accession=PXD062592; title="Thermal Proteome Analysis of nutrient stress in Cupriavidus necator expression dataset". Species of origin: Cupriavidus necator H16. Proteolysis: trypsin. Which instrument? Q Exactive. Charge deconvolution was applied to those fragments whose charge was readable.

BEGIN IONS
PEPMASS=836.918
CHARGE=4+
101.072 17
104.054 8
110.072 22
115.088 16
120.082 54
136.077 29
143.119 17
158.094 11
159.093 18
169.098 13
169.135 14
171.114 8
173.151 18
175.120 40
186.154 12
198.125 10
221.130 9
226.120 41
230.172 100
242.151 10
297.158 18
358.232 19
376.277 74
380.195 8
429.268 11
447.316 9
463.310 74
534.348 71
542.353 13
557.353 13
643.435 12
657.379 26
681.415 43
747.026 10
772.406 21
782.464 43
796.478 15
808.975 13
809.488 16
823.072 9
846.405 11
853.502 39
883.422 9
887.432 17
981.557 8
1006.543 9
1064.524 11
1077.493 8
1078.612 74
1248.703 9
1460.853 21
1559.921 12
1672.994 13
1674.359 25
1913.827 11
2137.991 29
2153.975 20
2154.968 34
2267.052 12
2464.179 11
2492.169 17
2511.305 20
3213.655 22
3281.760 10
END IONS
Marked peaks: 376.277 (y1) | 463.310 (y2) | 534.348 (y3) | 681.415 (y4) | 782.464 (y5) | 853.502 (y6) | 981.557 (y7) | 1078.612 (y8) | 358.232 (b1) | 429.268 (b2) | 542.353 (b3) | 657.379 (b4) | 772.406 (b5) | 2153.975 (b19) | 2267.052 (b20) | 2492.169 (b22) | 2464.179 (a22) | 143.119 (internal-VA-CO) | 171.114 (internal-VA) | 198.125 (internal-PQ-CO) | 226.120 (internal-PQ) | 242.151 (internal-VAA) | 297.158 (internal-PQA) | 101.072 (Q immonium) | 104.054 (M immonium) | 120.082 (F immonium) | 230.172 (whole tag) | 2154.968 (b19 13C)
Leading candidate: [+229.1629]-QAIDDDSNQTGQMVAALAGLPQATFASK[+229.1629] with a calcium ion in place of two protons (+37.947 Da) (unlocalised)
Confidence: 90%
Protein match: Electron transfer flavoprotein subunit beta (fixA, Q0KDG0); Protein positions: 118-145; Neutral mass: 3343.643 Da